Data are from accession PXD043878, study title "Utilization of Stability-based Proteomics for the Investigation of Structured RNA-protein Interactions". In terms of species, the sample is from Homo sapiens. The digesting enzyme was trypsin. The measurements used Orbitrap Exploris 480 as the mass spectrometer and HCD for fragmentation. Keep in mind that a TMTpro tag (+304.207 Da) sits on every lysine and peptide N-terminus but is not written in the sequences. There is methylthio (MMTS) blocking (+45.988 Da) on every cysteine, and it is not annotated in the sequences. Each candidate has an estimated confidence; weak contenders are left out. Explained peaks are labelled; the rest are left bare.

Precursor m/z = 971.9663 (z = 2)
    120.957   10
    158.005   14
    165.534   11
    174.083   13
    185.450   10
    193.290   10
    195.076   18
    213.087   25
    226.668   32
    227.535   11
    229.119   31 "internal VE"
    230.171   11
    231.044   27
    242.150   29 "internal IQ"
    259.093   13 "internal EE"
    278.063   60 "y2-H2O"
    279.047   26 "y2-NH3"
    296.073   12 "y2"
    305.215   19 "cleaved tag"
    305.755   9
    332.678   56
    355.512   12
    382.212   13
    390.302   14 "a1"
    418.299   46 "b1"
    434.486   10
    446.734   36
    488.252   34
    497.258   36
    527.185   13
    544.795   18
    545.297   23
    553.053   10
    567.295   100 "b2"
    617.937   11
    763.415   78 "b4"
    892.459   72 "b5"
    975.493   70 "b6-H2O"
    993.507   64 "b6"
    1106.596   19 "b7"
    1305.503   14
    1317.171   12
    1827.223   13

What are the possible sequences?
1. ICPVETLVEEAIQC (confident, 99%)

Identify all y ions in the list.
y2.

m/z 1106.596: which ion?
m/z 1106.596, ion b7, the first 7 residues (ICPVETL), charge 1+.

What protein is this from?
Enoyl-CoA hydratase, mitochondrial (ECHS1, P30084), residues 212 to 225.